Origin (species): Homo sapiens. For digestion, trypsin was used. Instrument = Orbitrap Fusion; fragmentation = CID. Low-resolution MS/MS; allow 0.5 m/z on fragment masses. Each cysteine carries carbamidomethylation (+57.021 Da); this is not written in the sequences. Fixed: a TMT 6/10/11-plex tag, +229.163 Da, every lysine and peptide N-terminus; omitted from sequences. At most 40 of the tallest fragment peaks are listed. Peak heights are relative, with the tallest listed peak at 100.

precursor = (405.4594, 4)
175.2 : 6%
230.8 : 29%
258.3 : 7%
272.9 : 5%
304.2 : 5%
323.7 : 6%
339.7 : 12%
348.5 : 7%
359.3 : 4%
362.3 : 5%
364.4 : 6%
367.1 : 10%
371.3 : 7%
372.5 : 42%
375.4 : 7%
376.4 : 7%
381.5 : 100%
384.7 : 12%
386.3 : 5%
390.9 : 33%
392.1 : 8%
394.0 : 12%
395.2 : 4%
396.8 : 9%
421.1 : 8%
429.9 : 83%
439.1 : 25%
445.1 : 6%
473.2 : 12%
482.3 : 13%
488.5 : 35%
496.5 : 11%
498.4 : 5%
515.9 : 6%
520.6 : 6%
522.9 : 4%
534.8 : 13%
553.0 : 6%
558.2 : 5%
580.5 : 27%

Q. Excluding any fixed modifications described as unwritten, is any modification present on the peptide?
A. Negative.

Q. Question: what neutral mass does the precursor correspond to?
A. First m/z − 1.00728, then × 4: 1617.808 Da.

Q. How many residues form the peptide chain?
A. Peptide length = 10 residues.

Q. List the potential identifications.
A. ERLDDWDRER
Confidence: near certain

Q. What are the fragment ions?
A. y5(2+) at 381.5; b5(2+) at 429.9; y3(2+) at 230.8; b7(2+) at 580.5; y6(2+) at 439.1; b9(3+) at 482.3; y7(2+) at 496.5; y1 at 175.2; y8(2+) at 553.0; y2 at 304.2; b6(2+) at 522.9; b1 at 359.3

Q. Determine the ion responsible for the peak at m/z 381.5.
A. The ion observed at m/z 381.5 is y5(2+). It represents the last 5 residues (WDRER), charge 2+.

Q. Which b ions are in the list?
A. b1, b5, b6, b7 and b9.

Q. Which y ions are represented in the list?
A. y1, y2, y3, y5, y6, y7 and y8.